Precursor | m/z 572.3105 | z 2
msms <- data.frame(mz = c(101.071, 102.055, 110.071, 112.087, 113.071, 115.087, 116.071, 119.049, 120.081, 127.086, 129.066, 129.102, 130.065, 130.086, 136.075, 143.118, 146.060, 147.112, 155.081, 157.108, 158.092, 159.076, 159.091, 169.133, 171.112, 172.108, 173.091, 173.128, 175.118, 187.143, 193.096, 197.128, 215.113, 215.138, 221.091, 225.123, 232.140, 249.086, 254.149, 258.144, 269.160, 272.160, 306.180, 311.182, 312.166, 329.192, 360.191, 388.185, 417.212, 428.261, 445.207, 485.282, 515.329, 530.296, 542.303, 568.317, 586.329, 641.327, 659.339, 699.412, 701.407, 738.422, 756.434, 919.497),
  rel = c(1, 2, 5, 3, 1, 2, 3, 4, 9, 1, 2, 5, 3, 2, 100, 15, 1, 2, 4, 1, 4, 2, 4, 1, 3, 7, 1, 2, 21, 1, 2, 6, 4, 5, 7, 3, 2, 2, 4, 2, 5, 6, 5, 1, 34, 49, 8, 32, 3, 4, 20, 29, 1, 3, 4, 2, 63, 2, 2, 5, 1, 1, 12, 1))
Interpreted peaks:
175.118	y1
232.140	y2
329.192	y3
428.261	y4
485.282	y5
586.329	y6
699.412	y7
756.434	y8
919.497	y9
225.123	b2
388.185	b3
445.207	b4
659.339	b6
157.108	y1-H2O
158.092	y1-NH3
215.113	y2-NH3
311.182	y3-H2O
312.166	y3-NH3
568.317	y6-H2O
738.422	y8-H2O
641.327	b6-H2O
197.128	a2
360.191	a3
417.212	a4
127.086	PG-CO internal
143.118	GI-CO internal
155.081	PG internal
159.076	TG internal
171.112	GI internal
187.143	IT-CO internal
193.096	YG-CO internal
215.138	IT internal
221.091	YG internal
254.149	GVP internal
258.144	TGV internal
272.160	GIT internal
101.071	immonium Q
112.087	immonium R-NH3
136.075	immonium Y
Match: [Gln->pyro-Glu]-QLYGITGVPGR, 99%
PTMs: cyclisation to pyroglutamate on the N-terminus
Matched intensity: 86%
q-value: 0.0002

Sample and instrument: The sample derives from Rattus norvegicus. The sample: method: nanoLC-MS/MS, data-dependent acquisition, label-free. Digestion: trypsin.